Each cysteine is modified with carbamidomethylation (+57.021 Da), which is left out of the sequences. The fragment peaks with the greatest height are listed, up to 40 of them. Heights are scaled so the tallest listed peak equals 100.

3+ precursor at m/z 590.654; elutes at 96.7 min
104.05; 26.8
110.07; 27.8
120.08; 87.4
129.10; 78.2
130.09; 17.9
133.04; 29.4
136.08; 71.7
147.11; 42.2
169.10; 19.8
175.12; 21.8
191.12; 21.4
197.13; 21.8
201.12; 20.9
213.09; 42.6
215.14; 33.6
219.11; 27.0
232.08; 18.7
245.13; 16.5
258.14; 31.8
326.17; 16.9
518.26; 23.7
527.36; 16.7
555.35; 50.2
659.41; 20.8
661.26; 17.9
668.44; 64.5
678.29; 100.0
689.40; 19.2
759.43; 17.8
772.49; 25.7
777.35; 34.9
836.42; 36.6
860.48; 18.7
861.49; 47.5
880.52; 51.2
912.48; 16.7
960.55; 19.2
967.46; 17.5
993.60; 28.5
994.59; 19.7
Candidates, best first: {"KALEILPDLVCENQK": "secure, 99%"}
Formula: C77H132N20O25S | Share of listed intensity explained: 43% | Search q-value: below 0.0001 | Neutral mass: 1768.940 Da | Order not fixed by the main ion series: K1-I5, P7-D8, E12-Q14
Matched peaks:
147.11,y1
518.26,y4
678.29,y5
555.35,b5
668.44,b6
880.52,b8
993.60,b9
129.10,y1-H2O
130.09,y1-NH3
258.14,y2-NH3
661.26,y5-NH3
527.36,a5
326.17,int(LPD)
133.04,imm C(cam)

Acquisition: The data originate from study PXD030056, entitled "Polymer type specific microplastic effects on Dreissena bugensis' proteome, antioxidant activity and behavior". Origin (species): Dreissena rostriformis bugensis. The sample: material: digestive gland. The enzyme used for digestion was trypsin. Spectra from Q Exactive HF-X.